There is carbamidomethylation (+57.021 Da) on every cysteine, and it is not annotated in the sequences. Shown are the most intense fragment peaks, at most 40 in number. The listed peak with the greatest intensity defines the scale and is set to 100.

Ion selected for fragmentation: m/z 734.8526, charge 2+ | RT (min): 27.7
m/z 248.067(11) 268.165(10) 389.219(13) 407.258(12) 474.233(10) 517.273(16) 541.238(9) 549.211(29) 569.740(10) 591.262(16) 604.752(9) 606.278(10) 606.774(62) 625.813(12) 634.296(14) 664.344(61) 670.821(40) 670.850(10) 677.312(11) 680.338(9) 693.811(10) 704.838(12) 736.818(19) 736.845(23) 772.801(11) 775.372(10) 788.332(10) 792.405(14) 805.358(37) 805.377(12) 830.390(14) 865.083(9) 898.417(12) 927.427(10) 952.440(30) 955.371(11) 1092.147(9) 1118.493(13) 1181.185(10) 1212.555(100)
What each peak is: 407.26 [y3] | 517.27 [b5] | 549.21 [int PYCQ] | 606.77 [y9^2] | 664.34 [y5] | 670.82 [y10^2] | 677.31 [b6] | 775.37 [y6-NH3] | 788.33 [b7-NH3] | 792.41 [y6] | 805.36 [b7] | 952.44 [y7] | 1212.56 [y9]
Rank 1: AGKPYCQPCFLK
How sure: 99%
Runners-up: none
PTMs: only the fixed ones
Intensity explained: 58%
Backbone bonds with an ion: 6 of 11
From protein: Transforming growth factor beta-1-induced transcript 1 protein (TGFB1I1, O43294)
Taxon: Homo sapiens
Stretches of unproven order: A1-G2, P4-Y5, P8-C9, F10-K12

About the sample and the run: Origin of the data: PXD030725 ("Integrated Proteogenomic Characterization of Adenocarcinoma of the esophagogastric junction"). The biological source of the sample is Homo sapiens. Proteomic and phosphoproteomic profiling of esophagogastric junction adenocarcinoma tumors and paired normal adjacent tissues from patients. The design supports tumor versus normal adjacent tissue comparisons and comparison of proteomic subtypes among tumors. Recorded for this sample: material: esophagogastric junction tissue. The proteins underwent trypsin digestion. Spectrometer: autoflex.